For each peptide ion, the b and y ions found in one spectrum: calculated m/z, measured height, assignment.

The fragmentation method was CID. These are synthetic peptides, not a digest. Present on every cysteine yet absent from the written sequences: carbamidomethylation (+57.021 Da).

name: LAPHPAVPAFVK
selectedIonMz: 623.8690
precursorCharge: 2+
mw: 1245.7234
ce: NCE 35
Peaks
185.128,1[b2]  246.181,1[y2]  282.181,1[b3]  294.169,1[b6++]  330.708,1[y6++]
366.226,1[y7++]  392.229,1[b8++]  393.250,1[y3]  414.753,2[y8++]  419.240,11[b4]
427.748,1[b9++]  464.287,1[y4]  483.282,6[y9++]  501.282,2[b10++]  516.293,1[b5]
531.808,100[y10++]  550.816,1[b11++]  561.340,6[y5]  567.327,5[y11++]  587.330,1[b6]
660.408,1[y6]  686.398,4[b7]  731.445,2[y7]  783.451,1[b8]  828.498,92[y8]
854.488,1[b9]  965.557,3[y9]  1001.557,3[b10]  1062.609,3[y10]  1100.625,4[b11]
1133.647,1[y11]

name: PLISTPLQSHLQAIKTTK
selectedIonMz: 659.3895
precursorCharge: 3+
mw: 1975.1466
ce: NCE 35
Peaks
211.144,11[b2]  239.155,3[y4++]  248.160,1[y2]  324.228,6[b3]  331.216,1[y6++]
349.208,1[y3]  395.245,1[y7++]  411.260,2[b4]  451.787,1[y8++]  477.303,2[y4]
512.308,3[b5]  520.317,1[y9++]  537.801,1[b10++]  563.833,1[y10++]  590.387,1[y5]
594.343,3[b11++]  609.361,1[b6]  684.404,1[y12++]  693.891,1[b13++]  722.445,1[b7]
732.930,41[y13++]  750.433,1[b14++]  783.454,16[y14++]  789.483,2[y7]  814.480,1[b15++]
826.970,65[y15++]  850.503,2[b8]  865.004,2[b16++]  883.512,100[y16++]  902.567,1[y8]
915.528,6[b17++]  937.535,1[b9]  940.054,8[y17++]  1039.626,1[y9]  1074.594,1[b10]
1126.658,1[y10]  1254.716,1[y11]  1464.853,1[y13]

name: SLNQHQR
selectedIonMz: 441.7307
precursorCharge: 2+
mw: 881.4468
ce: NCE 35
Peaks
175.119,21[y1]  201.123,17[b2]  290.646,2[b5++]  303.178,52[y2]  315.166,6[b3]
341.673,100[y5++]  398.215,25[y6++]  443.225,1[b4]  568.295,33[y4]  580.284,25[b5]
682.338,72[y5]  708.342,13[b6]

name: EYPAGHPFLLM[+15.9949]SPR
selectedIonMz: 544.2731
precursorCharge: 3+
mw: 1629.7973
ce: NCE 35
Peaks
175.119,1[y1]  180.106,1[y3++]  253.623,5[y4++]  272.172,3[y2]  293.113,13[b2]
310.165,15[y5++]  328.145,1[b6++]  359.204,21[y3]  366.707,7[y6++]  376.672,1[b7++]
390.166,1[b3]  440.241,1[y7++]  461.203,2[b4]  488.768,6[y8++]  506.239,43[y4]
518.225,1[b5]  557.297,4[y9++]  563.290,1[b10++]  585.808,38[y10++]  619.323,21[y5]
621.327,37[y11++]  655.283,1[b6]  669.853,100[y12++]  680.324,1[b12++]  732.407,4[y6]
751.385,1[y13++]  752.336,1[b7]  879.476,1[y7]  899.405,1[b8]  976.528,1[y8]
1012.489,1[b9]  1113.587,1[y9]  1125.573,1[b10]  1359.640,1[b12]

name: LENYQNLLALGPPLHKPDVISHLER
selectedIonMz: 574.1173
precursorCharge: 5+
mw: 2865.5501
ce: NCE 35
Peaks
175.119,3[y1]  185.440,1[y4+++]  209.126,1[y3++]  214.450,1[y5+++]  243.134,2[b2]
252.145,1[y6+++]  277.656,1[y4++]  285.168,1[y7+++]  304.162,1[y2]  357.177,2[b3]
377.714,1[y6++]  398.559,1[y10+++]  417.246,1[y3]  427.248,2[y7++]  444.246,1[y11+++]
481.940,1[y12+++]  514.291,1[y13+++]  520.240,1[b4]  533.288,1[y9++]  546.642,18[y14+++]
554.305,1[y4]  597.336,1[y10++]  601.337,1[b16+++]  603.344,31[y16+++]  633.688,1[b17+++]
641.337,1[y5]  648.299,2[b5]  664.718,100[y18+++]  665.865,17[y11++]  672.030,1[b18+++]
702.413,3[y19+++]  705.053,1[b19+++]  722.407,1[y12++]  740.427,2[y20+++]  742.748,1[b20+++]
754.421,1[y6]  762.342,18[b6]  770.933,1[y13++]  771.758,1[b21+++]  783.113,2[y21+++]
817.445,1[b22+++]  819.460,1[y14++]  847.970,1[y15++]  875.426,23[b7]  875.482,23[y23+++]
901.502,1[b16++]  904.513,1[y16++]  918.496,1[y24+++]  968.516,1[y8]  988.510,5[b8]
1059.547,13[b9]  1065.569,1[y9]  1172.631,1[b10]  1229.652,1[b11]

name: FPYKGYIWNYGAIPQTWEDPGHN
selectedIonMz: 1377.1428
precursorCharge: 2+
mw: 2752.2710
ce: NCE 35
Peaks
408.192,1[b3]  424.194,15[y4]  536.287,2[b4]  539.221,2[y5]  593.308,1[b5]
668.263,1[y6]  711.326,1[y13++]  756.372,3[b6]  854.343,5[y7]  869.456,8[b7]
955.390,4[y8]  999.461,2[y17++]  1043.515,1[b17++]  1055.535,8[b8]  1083.449,3[y9]
1165.549,4[b19++]  1169.578,8[b9]  1173.551,9[y20++]  1180.502,100[y10]  1242.587,1[b21++]
1255.082,6[y21++]  1293.586,9[y11]  1303.609,3[y22++]  1311.116,24[b22++]  1332.641,13[b10]
1364.623,1[y12]  1389.663,2[b11]  1421.644,8[y13]  1460.700,11[b12]  1573.784,95[b13]
1584.708,5[y14]  1670.837,1[b14]  1698.751,5[y15]  1798.895,3[b15]  1884.830,7[y16]
1899.943,3[b16]  1997.914,2[y17]

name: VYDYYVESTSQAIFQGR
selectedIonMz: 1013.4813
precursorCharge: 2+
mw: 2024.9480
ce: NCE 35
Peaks
360.199,14[y3]  378.166,3[b3]  453.743,1[y8++]  504.267,2[y9++]  507.267,100[y4]
541.229,7[b4]  547.783,1[y10++]  612.304,2[y11++]  620.352,34[y5]  691.389,38[y6]
704.293,14[b5]  743.370,1[y13++]  803.361,22[b6]  819.447,24[y7]  824.902,7[y14++]
882.415,6[y15++]  906.479,43[y8]  932.404,22[b7]  1007.527,6[y9]  1019.436,1[b8]
1094.559,53[y10]  1120.483,12[b9]  1207.515,5[b10]  1223.601,55[y11]  1322.670,31[y12]
1335.574,16[b11]  1406.611,35[b12]  1485.733,15[y13]  1519.695,72[b13]  1648.797,6[y14]
1666.764,17[b14]  1763.823,1[y15]  1794.822,17[b15]  1851.844,1[b16]

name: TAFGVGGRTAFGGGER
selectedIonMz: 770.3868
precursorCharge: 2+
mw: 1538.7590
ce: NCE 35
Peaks
304.162,7[y2]  320.160,3[b3]  361.183,5[y3]  377.182,14[b4]  418.204,10[y4]
424.225,1[b9++]  475.226,38[y5]  476.250,16[b5]  504.254,9[y10++]  532.765,19[y11++]
533.272,19[b6]  533.277,19[b11++]  561.788,1[b12++]  582.299,8[y12++]  590.293,3[b7]
590.299,3[b13++]  610.810,26[y13++]  622.294,36[y6]  683.331,7[b15++]  684.344,37[y14++]
693.331,40[y7]  719.863,16[y15++]  746.394,50[b8]  794.379,76[y8]  847.442,11[b9]
918.479,21[b10]  950.480,3[y9]  1007.502,5[y10]  1064.523,9[y11]  1065.548,37[b11]
1122.569,16[b12]  1163.592,1[y12]  1179.591,12[b13]  1220.613,2[y13]  1236.612,11[b14]
1365.655,100[b15]  1367.682,7[y14]

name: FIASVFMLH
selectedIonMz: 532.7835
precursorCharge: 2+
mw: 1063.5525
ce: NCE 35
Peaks
156.077,1[y1]  261.160,31[b2]  269.161,2[y2]  274.138,1[y4++]  323.673,1[y5++]
332.197,8[b3]  400.201,5[y3]  402.707,1[y7++]  419.229,4[b4]  459.249,1[y8++]
518.297,7[b5]  547.270,30[y4]  646.338,8[y5]  665.366,2[b6]  733.370,18[y6]
796.406,1[b7]  804.407,100[y7]  909.490,1[b8]  917.491,1[y8]